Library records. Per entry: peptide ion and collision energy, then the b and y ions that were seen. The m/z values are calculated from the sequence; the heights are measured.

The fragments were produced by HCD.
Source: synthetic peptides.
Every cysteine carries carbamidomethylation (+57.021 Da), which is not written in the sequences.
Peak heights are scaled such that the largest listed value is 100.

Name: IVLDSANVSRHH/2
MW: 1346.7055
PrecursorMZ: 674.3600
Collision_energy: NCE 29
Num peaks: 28
156.077 77 y1
213.160 100 b2
293.136 12 y2
326.244 8 b3
375.194 2 y6++
410.712 2 y7++
441.271 11 b4
449.237 7 y3
454.228 35 y8++
511.742 21 y9++
528.296 5 b10++
528.303 5 b5
536.269 35 y4
568.284 100 y10++
596.825 6 b11++
599.340 3 b6
617.818 38 y11++
635.337 16 y5
713.383 4 b7
749.380 32 y6
812.451 3 b8
820.417 22 y7
907.449 41 y8
1022.476 51 y9
1055.584 15 b10
1135.560 65 y10
1192.643 39 b11
1234.629 3 y11

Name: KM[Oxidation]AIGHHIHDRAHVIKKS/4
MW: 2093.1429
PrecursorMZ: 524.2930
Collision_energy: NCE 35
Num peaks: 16
106.050 68 y1
234.145 71 y2
362.240 35 y3
396.203 70 b7++
480.944 100 y12+++
507.593 49 b13+++
540.616 33 b14+++
578.311 34 b15+++
583.332 38 y15+++
595.841 83 y10++
607.011 98 y16+++
621.009 54 b16+++
652.383 100 y11++
654.339 62 b6
656.023 94 y17+++
866.962 52 b15++

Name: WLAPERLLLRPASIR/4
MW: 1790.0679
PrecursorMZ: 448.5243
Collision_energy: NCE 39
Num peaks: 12
175.119 85 y1
300.171 8 b2
375.235 10 y3
398.931 9 y10+++
446.272 13 y4
463.301 9 y8++
474.296 49 y12+++
497.975 87 y13+++
519.843 15 y9++
535.670 100 y14+++
543.325 65 y5
710.941 8 y12++

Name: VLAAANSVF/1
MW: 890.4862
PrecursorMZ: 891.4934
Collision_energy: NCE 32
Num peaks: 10
166.086 8 y1
213.160 64 b2
265.155 25 y2
284.197 100 b3
352.187 3 y3
355.234 63 b4
426.271 31 b5
466.230 4 y4
540.314 12 b6
627.346 23 b7

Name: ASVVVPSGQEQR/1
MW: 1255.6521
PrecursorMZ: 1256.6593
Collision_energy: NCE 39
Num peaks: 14
159.076 11 b2
175.119 75 y1
258.145 100 b3
303.178 83 y2
357.213 95 b4
432.220 8 y3
456.282 7 b5
560.279 7 y4
617.300 18 y5
704.332 7 y6
801.385 45 y7
900.453 11 y8
999.522 8 y9
1098.590 4 y10

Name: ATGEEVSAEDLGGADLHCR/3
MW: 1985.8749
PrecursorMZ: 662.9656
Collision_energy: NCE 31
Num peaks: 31
173.092 41 b2
175.119 13 y1
230.114 3 b3
293.150 2 y4++
335.150 21 y2
359.156 11 b4
414.693 7 y7++
443.203 21 y8++
472.209 21 y3
488.199 7 b5
499.745 18 y9++
557.259 13 y10++
585.293 23 y4
587.267 7 b6
621.780 21 y11++
657.299 35 y12++
674.299 3 b7
700.320 16 y5
700.815 100 y13++
750.349 47 y14++
771.357 8 y6
814.870 29 y15++
828.378 27 y7
879.392 7 y16++
885.400 80 y8
907.902 35 y17++
998.484 22 y9
1113.511 20 y10
1242.553 12 y11
1313.590 6 y12
1400.622 12 y13

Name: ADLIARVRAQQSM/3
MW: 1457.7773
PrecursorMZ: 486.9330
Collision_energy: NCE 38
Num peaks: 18
150.058 81 y1
187.071 53 b2
237.090 79 y2
300.155 27 b3
413.239 6 b4
448.277 29 b8++
483.796 8 b9++
488.261 3 y8++
523.780 31 y9++
547.825 41 b10++
580.322 63 y10++
611.854 45 b11++
636.864 100 y11++
640.378 9 b6
655.370 9 b12++
694.377 58 y12++
720.346 3 y6
819.414 8 y7

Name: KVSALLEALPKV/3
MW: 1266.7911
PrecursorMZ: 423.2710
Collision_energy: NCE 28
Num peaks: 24
118.086 1 y1
172.121 1 y3++
228.171 1 b2
228.663 2 y4++
246.181 11 y2
250.166 1 b5++
264.181 1 y5++
306.708 2 b6++
315.203 1 b3
328.703 1 y6++
343.234 100 y3
371.229 5 b7++
385.245 7 y7++
386.240 14 b4
406.747 1 b8++
456.318 16 y4
499.324 71 b5
527.355 32 y5
612.408 29 b6
656.398 25 y6
741.451 12 b7
769.482 3 y7
812.488 9 b8
925.572 1 b9

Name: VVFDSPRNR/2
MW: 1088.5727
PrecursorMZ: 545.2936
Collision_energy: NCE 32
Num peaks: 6
175.119 45 y1
199.144 23 b2
315.178 100 y5++
446.225 17 y7++
495.759 22 y8++
891.443 14 y7

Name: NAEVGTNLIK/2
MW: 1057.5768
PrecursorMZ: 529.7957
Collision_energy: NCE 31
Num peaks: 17
147.113 14 y1
186.087 88 b2
260.197 9 y2
315.130 62 b3
323.200 1 y6++
372.734 2 y7++
373.281 6 y3
414.198 4 b4
437.256 1 y8++
487.324 6 y4
572.267 1 b6
588.372 9 y5
645.393 100 y6
744.461 90 y7
799.394 1 b8
873.504 77 y8
944.541 7 y9

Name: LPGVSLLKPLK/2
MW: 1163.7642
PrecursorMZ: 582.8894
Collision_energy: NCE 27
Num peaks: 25
147.113 4 y1
211.144 7 b2
260.197 1 y2
268.166 3 b3
357.250 10 y3
367.234 8 b4
399.776 1 y7++
449.310 1 y8++
453.295 1 b9++
454.266 3 b5
477.821 5 y9++
485.345 4 y4
509.837 2 b10++
526.347 100 y10++
567.350 4 b6
598.429 4 y5
680.434 3 b7
711.513 4 y6
798.545 21 y7
808.529 5 b8
897.613 2 y8
905.582 1 b9
954.635 17 y9
1018.666 3 b10
1051.687 4 y10

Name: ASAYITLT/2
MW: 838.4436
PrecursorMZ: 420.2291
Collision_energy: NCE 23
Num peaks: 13
120.066 23 y1
159.076 100 b2
230.114 6 b3
233.150 5 y2
334.197 5 y3
393.177 17 b4
447.281 4 y4
506.261 11 b5
607.309 7 b6
610.345 4 y5
681.382 7 y6
720.393 2 b7
768.414 3 y7